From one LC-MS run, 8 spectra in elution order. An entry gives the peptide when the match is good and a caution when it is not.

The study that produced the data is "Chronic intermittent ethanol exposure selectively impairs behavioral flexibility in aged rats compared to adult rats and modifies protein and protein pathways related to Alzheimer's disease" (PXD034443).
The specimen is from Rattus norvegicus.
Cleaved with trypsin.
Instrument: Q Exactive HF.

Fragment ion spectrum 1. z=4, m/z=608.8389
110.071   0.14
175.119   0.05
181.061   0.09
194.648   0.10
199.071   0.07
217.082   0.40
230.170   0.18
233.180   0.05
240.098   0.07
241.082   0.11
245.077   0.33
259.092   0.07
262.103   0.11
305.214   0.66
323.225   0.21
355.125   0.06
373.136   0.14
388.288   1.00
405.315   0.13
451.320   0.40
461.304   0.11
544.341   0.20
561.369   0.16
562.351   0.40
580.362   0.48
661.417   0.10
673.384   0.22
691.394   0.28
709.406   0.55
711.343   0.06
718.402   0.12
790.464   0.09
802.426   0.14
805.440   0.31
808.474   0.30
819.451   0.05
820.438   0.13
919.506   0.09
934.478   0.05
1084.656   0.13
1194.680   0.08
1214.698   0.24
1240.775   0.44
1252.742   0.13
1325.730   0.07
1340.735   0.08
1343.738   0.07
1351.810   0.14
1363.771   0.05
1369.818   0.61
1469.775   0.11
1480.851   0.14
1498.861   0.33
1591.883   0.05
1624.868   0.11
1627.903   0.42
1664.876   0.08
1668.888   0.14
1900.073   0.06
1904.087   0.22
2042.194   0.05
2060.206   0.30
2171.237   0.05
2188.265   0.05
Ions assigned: 451.320: y1 +K(tmtpro), 580.362: y2 +E, 709.406: y3 +E, 808.474: y4 +V, 1240.775: y5 +K(tmtpro), 1369.818: y6 +E, 1498.861: y7 +E, 1627.903: y8 +E, 2060.206: y9 +K(tmtpro), 2188.265: y10 +Q, 245.077: b2 +DE, 373.136: b3 +Q, 805.440: b4 +K(tmtpro), 934.478: b5 +E, 1624.868: b8 +EEK(tmtpro), 562.351: y2-H2O, 691.394: y3-H2O, 790.464: y4-H2O, 1351.810: y6-H2O, 1480.851: y7-H2O, 2042.194: y9-H2O, 2171.237: y10-NH3, 355.125: b3-H2O, 217.082: a2, 241.082: EE-H2O internal, 259.092: EE internal, 561.369: QK(tmtpro) internal, 661.417: EK(tmtpro)V internal, 819.451: EQK(tmtpro)E internal, 820.438: K(tmtpro)EEE internal, 305.214: tag ion
ID: DEQK(tmtpro)EEEK(tmtpro)VEEK(tmtpro) - firm
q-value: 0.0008

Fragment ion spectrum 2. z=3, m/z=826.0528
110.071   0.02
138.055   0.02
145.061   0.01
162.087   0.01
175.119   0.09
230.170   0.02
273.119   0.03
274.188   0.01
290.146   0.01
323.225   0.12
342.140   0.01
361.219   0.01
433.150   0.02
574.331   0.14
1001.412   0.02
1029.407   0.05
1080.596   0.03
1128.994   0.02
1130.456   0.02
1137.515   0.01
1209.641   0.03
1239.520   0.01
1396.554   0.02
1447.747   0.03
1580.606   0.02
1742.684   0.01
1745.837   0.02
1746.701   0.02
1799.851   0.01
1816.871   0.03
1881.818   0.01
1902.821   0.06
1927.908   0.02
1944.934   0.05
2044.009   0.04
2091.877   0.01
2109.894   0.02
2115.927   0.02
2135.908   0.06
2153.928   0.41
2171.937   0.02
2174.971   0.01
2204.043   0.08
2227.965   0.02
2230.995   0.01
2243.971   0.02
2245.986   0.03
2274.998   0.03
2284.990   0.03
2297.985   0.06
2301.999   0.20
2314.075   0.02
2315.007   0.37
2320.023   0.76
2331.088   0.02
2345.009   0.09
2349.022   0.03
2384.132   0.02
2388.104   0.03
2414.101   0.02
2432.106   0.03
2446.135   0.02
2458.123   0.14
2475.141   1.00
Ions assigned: no assignments
ID: none found

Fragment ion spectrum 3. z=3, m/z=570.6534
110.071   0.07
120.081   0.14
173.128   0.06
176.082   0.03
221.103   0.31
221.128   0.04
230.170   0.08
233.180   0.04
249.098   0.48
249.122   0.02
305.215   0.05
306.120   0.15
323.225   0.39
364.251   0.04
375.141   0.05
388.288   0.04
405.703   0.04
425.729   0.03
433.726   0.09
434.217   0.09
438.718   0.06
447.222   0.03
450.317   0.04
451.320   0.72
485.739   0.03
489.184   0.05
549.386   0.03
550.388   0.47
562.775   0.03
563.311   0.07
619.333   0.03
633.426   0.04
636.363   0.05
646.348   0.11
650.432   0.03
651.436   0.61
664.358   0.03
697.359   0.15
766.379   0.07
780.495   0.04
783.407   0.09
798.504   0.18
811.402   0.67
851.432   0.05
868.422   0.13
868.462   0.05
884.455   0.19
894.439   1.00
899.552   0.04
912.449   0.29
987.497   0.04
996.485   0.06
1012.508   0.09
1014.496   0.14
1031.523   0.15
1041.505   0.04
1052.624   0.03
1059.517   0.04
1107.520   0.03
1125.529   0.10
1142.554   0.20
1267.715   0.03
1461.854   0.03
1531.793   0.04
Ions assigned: 451.320: y1 +K(tmtpro), 550.388: y2 +V, 651.436: y3 +T, 798.504: y4 +F, 899.552: y5 +T, 697.359: b4, 811.402: b5 +N, 912.449: b6 +T, 1059.517: b7 +F, 633.426: y3-H2O, 780.495: y4-H2O, 894.439: b6-H2O, 1041.505: b7-H2O, 1142.554: b8-H2O, 783.407: a5, 884.455: a6, 1031.523: a7, 221.128: TF-CO internal, 249.122: TF internal, 110.071: immonium H, 120.081: immonium F, 305.215: tag ion
ID: (tmtpro)-Q(-nh3)HGSNTFTVK(tmtpro) - tentative; or (tmtpro)-QHGSN(-nh3)TFTVK(tmtpro) - speculative
Too few site-determining ions to place the modification firmly.

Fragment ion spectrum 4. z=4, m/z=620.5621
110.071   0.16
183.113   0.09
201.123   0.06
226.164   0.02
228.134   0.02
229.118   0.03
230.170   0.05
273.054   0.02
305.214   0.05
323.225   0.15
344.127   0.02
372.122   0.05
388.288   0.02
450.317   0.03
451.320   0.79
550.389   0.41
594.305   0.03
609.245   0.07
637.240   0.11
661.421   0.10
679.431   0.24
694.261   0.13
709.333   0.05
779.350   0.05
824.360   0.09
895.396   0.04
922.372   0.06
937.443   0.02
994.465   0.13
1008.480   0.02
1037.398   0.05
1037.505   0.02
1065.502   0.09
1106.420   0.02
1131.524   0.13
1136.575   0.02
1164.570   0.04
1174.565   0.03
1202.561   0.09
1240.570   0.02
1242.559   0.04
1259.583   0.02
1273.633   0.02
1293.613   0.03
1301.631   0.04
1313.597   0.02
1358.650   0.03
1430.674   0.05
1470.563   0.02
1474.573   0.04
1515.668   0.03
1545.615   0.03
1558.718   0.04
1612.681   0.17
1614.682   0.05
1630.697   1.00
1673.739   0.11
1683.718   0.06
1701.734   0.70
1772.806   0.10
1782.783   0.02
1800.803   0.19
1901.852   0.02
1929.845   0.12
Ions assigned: no assignments
ID: no reliable match

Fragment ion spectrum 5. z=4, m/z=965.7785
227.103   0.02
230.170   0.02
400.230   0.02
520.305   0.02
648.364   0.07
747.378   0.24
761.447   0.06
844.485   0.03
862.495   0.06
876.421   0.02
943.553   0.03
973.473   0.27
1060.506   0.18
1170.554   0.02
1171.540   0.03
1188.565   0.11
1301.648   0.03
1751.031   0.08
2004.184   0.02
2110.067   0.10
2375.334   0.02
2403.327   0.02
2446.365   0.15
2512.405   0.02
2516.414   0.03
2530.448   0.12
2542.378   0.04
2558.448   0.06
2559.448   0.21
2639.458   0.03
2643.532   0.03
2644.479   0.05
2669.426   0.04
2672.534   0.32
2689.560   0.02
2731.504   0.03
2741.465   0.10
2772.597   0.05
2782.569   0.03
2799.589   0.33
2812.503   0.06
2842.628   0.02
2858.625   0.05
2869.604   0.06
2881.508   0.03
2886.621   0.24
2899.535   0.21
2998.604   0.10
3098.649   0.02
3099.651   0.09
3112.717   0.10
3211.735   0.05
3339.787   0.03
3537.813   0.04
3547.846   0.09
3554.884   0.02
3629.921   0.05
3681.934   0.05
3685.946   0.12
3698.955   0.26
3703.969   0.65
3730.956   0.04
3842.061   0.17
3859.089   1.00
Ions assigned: 400.230: y4, 747.378: y7 +PSY, 876.421: y8 +E, 973.473: y9 +P, 1060.506: y10 +S, 1188.565: y11 +Q, 1301.648: y12 +L, 2110.067: y20, 2542.378: y21 +K(tmtpro), 2741.465: y23 +AQ, 2812.503: y24 +A, 2899.535: y25 +S, 2998.604: y26 +V, 3099.651: y27 +T, 520.305: b2 +(tmtpro)-SQ, 648.364: b3 +Q, 761.447: b4 +L, 862.495: b5 +T, 1751.031: b11, 2004.184: b13 +PR, 2446.365: b18, 2559.448: b19 +L, 2672.534: b20 +L, 1170.554: y11-H2O, 1171.540: y11-NH3, 2881.508: y25-H2O, 844.485: b5-H2O, 943.553: b6-H2O, 2782.569: b21-H2O, 2869.604: b22-H2O, 227.103: PE internal
ID: (tmtpro)-SQQLTVSAAQK(tmtpro)PRPSSGNLLQSPEPSYGPAR - firm
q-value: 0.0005

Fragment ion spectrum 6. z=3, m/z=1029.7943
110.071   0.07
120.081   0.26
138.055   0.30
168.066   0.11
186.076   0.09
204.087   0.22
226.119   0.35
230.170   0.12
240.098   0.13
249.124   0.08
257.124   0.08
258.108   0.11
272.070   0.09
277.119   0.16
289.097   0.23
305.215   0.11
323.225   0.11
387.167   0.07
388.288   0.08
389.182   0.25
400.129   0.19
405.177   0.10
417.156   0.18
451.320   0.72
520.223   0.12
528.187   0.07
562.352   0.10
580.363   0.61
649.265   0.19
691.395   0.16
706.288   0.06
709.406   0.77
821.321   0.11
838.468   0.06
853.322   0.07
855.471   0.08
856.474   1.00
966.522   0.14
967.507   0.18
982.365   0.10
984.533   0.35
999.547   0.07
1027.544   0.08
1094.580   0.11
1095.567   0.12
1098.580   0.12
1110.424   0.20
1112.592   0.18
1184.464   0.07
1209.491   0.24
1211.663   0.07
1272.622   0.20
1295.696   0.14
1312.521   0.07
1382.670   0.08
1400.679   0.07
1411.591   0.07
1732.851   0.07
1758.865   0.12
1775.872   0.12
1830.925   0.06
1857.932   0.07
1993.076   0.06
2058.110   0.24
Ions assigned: 451.320: y1 +K(tmtpro), 580.363: y2 +E, 709.406: y3 +E, 856.474: y4 +F, 984.533: y5 +Q, 1112.592: y6 +Q, 1272.622: y7 +C(cam), 1400.679: y8 +Q, 1775.872: y11 +VFE, 1184.464: b10, 1312.521: b11 +Q, 1411.591: b12 +V, 562.352: y2-H2O, 691.395: y3-H2O, 838.468: y4-H2O, 966.522: y5-H2O, 967.507: y5-NH3, 1094.580: y6-H2O, 1095.567: y6-NH3, 1382.670: y8-H2O, 226.119: PQ internal, 240.098: EQ-H2O internal, 249.124: FE-CO internal, 257.124: QQ internal, 258.108: EQ internal, 277.119: FE internal, 289.097: QC(cam) internal, 387.167: FEQ-H2O internal, 389.182: PQY internal, 405.177: FEQ internal, 417.156: QC(cam)Q internal, 120.081: immonium F, 305.215: tag ion
ID: TTPQYM(ox)EGMEQVFEQC(cam)QQFEEK(tmtpro) - tentative; or TTPQYMEGM(ox)EQVFEQC(cam)QQFEEK(tmtpro) - tentative
Too few site-determining ions to place the modification firmly.

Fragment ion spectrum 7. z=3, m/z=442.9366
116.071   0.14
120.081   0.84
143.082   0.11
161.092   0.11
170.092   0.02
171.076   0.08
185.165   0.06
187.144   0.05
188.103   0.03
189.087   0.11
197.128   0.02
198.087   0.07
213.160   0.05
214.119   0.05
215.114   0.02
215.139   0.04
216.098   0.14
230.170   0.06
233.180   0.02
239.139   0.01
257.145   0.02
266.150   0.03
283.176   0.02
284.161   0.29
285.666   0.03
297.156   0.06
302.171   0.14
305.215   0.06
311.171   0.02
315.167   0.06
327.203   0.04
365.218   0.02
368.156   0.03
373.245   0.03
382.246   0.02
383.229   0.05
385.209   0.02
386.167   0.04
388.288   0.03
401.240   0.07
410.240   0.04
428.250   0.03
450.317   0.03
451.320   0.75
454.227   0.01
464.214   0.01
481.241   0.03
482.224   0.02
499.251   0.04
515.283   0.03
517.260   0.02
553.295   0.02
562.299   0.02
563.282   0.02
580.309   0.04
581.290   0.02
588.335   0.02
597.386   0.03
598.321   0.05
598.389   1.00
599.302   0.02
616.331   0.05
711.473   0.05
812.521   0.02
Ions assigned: 451.320: y1 +K(tmtpro), 598.389: y2 +F, 711.473: y3 +L, 812.521: y4 +T, 189.087: b2 +ST, 302.171: b3 +L, 401.240: b4 +V, 515.283: b5 +N, 616.331: b6 +T, 171.076: b2-H2O, 284.161: b3-H2O, 383.229: b4-H2O, 598.321: b6-H2O, 599.302: b6-NH3, 161.092: a2, 373.245: a4, 588.335: a6, 185.165: LV-CO internal, 187.144: TL-CO internal, 188.103: NT-CO internal, 197.128: TL-H2O internal, 198.087: NT-H2O internal, 213.160: LV internal, 214.119: VN internal, 215.139: TL internal, 216.098: NT internal, 297.156: VNT-H2O internal, 315.167: VNT internal, 327.203: LVN internal, 428.250: TLVN internal, 120.081: immonium F, 305.215: tag ion
ID: STLVNTLFK(tmtpro) - firm
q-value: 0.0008

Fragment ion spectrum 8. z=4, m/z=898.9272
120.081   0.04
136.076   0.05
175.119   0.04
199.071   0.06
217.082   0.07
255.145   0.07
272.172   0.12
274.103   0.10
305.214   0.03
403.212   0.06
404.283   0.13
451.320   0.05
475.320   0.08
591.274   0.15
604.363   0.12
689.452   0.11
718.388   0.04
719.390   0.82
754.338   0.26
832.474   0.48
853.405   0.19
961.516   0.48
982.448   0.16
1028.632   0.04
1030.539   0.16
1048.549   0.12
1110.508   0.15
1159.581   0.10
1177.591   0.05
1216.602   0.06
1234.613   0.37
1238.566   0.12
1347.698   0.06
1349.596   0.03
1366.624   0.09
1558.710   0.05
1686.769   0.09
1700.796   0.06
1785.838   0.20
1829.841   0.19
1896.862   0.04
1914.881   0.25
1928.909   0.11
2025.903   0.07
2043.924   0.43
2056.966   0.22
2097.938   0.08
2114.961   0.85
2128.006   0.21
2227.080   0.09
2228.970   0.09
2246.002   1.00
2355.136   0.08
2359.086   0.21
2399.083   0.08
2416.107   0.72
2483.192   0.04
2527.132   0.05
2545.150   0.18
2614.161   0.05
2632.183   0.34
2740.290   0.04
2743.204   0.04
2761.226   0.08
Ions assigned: 175.119: y1 +R, 272.172: y2 +P, 403.212: y3 +M, 591.274: y5 +GM, 754.338: y6 +Y, 853.405: y7 +V, 982.448: y8 +E, 1110.508: y9 +Q, 1238.566: y10 +Q, 1366.624: y11 +Q, 1914.881: y16, 2043.924: y17 +E, 2114.961: y18 +A, 2246.002: y19 +M, 2359.086: y20 +L, 2416.107: y21 +G, 2545.150: y22 +E, 2632.183: y23 +S, 2761.226: y24 +E, 404.283: b1 +(tmtpro)-V, 475.320: b2 +A, 604.363: b3 +E, 719.390: b4 +D, 832.474: b5 +L, 961.516: b6 +E, 1048.549: b7 +S, 1177.591: b8 +E, 1234.613: b9 +G, 1347.698: b10 +L, 1829.841: b14, 1928.909: b15 +V, 2056.966: b16 +Q, 2128.006: b17 +A, 2227.080: b18 +V, 2355.136: b19 +Q, 2483.192: b20 +Q, 2740.290: b22 +QE, 255.145: y2-NH3, 1349.596: y11-NH3, 1896.862: y16-H2O, 2025.903: y17-H2O, 2097.938: y18-NH3, 2228.970: y19-NH3, 2399.083: y21-NH3, 2527.132: y22-H2O, 2614.161: y23-H2O, 2743.204: y24-H2O, 1030.539: b7-H2O, 1159.581: b8-H2O, 1216.602: b9-H2O, 199.071: ES-H2O internal, 217.082: ES internal, 274.103: SEG internal, 136.076: immonium Y, 305.214: tag ion
ID: (tmtpro)-VAEDLESEGLMAEEVQAVQQQEVYGMMPR with a sodium ion in place of a proton (+21.982 Da); the site is not settled - good